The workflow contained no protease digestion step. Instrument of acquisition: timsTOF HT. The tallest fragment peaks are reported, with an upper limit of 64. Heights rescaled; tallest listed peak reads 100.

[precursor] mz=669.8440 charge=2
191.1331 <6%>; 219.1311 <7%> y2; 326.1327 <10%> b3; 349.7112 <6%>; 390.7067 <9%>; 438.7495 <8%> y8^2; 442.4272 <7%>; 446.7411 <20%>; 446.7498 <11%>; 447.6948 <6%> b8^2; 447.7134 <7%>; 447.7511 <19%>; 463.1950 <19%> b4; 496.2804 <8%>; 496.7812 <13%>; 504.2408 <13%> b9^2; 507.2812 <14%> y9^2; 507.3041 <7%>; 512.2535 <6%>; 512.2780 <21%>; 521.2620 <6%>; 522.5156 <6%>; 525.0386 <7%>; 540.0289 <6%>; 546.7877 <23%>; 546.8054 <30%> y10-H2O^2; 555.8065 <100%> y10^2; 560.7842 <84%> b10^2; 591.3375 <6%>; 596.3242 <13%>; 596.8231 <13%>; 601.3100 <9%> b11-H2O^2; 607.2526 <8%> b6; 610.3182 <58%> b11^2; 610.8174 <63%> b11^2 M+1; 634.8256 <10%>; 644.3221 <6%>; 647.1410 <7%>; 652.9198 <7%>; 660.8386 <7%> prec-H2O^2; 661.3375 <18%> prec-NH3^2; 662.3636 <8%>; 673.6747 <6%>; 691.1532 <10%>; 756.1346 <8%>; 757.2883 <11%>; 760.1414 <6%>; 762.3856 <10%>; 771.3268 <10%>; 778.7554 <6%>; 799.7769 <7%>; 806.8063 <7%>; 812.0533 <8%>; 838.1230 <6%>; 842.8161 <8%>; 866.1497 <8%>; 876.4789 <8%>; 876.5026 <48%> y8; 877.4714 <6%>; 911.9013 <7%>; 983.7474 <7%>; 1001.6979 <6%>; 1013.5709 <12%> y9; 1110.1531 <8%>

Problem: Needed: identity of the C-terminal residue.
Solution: Threonine (T)

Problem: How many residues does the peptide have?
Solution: Number of residues: 12.

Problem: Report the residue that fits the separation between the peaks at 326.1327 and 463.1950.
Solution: Spacing 137.0623 -> histidine (H), residue mass 137.0589.

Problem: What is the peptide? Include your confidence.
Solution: (ac)-GEPHGSMRILVT (99%)